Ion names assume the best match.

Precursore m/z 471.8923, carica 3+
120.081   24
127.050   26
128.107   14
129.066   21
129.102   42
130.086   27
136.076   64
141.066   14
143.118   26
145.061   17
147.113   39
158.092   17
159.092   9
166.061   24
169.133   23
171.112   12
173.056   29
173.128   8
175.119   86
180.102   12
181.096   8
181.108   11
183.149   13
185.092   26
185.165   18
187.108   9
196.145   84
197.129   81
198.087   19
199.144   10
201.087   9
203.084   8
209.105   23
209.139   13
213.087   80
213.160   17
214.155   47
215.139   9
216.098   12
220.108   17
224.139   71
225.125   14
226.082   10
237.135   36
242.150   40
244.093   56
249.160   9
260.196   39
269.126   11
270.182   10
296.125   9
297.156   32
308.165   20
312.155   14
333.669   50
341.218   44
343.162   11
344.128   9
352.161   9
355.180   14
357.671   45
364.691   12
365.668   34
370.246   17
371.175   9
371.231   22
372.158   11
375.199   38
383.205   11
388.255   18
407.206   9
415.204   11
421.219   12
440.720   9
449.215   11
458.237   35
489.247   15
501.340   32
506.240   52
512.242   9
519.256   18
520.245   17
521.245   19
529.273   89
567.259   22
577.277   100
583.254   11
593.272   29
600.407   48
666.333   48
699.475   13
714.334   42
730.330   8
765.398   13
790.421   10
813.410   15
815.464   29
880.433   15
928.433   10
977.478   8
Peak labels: 175.119: y1 +R, 375.199: y3 +AE, 506.240: y4 +M, 577.277: y5 +A, 714.334: y6 +H, 357.671: y6++, 813.410: y7 +V, 407.206: y7++, 928.433: y8 +D, 242.150: b2 +QL, 158.092: y1-NH3, 224.139: b2-H2O, 225.125: b2-NH3, 371.175: b3-H2O, 372.158: b3-NH3, 583.254: b5-H2O, 214.155: a2, 312.155: internal-PDV, 352.161: internal-DVH, 449.215: internal-PDVH
Sequence: QLM[Oxidation]PDVHAMAER (confidence 99%)
PTMs: oxidation on M3
Formula: C58H96N18O19S2
Cleavages seen: 8 of 11
Neutral mass: 1412.655 Da
Likely co-fragmented peptide: GDAVVLQIK, charge 2, m/z 471.79; its peaks: 147.113: y1, 173.056: b2, 244.093: b3, 260.196: y2, 343.162: b4, 388.255: y3, 501.340: y4, 600.407: y5, 699.475: y6

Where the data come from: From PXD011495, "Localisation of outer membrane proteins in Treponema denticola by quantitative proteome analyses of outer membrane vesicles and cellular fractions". Sample source (organism): Treponema denticola ATCC 35405. The sample: strain: ATCC 35405. Proteins were cut into peptides with trypsin. Instrument: Q Exactive.